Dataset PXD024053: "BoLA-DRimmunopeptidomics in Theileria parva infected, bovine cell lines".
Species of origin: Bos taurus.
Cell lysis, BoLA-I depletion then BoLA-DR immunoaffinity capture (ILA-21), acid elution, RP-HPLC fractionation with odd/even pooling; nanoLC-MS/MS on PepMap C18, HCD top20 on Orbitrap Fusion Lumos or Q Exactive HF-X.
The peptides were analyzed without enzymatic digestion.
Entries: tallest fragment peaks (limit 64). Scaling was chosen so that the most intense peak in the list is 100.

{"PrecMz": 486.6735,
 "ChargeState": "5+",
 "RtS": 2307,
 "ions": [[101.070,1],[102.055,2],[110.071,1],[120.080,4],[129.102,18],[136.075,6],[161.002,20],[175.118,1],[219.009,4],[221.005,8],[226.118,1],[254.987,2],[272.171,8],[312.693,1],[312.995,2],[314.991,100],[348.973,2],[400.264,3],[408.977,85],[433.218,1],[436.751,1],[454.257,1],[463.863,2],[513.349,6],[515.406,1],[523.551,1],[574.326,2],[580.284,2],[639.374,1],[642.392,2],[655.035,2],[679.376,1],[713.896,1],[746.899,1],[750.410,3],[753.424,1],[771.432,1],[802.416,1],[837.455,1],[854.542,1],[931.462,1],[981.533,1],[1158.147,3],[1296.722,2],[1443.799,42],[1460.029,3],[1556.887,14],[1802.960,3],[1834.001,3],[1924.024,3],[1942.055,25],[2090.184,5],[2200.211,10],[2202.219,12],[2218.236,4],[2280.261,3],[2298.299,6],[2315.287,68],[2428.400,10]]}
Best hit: NPQKKNYIFLRNAAEELKPR 0.99
Molecular formula: C109H177N33O30
Matched intensity: 37%
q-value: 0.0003
Protein: mRNA export factor (RAE1, Q5E9A4)
Protein positions: 346-365
Species: Bos taurus
Observed mass: 2428.331 Da
Order not shown by the fragments: N6-Y7, L10-A14
Ions assigned: y1 +R (175.12), y2 +P (272.17), y3 +K (400.26), y4 +L (513.35), y5 +E (642.39), y6 +E (771.43), y11 (1296.72), y12 +F (1443.80), y13 +I (1556.89), y15 +NY (1834.00), y17 +KK (2090.18), y18 +Q (2218.24), y19 +P (2315.29), y19^2 (1158.15), y19^5 (463.86), y5-18^2 (312.69), y6-18 (753.42), y12-17^2 (713.90), y18-18 (2200.21), b4-17^2 (226.12), b12-17^2 (750.41), immonium Q (101.07), immonium E (102.06), immonium F (120.08), immonium Y (136.08)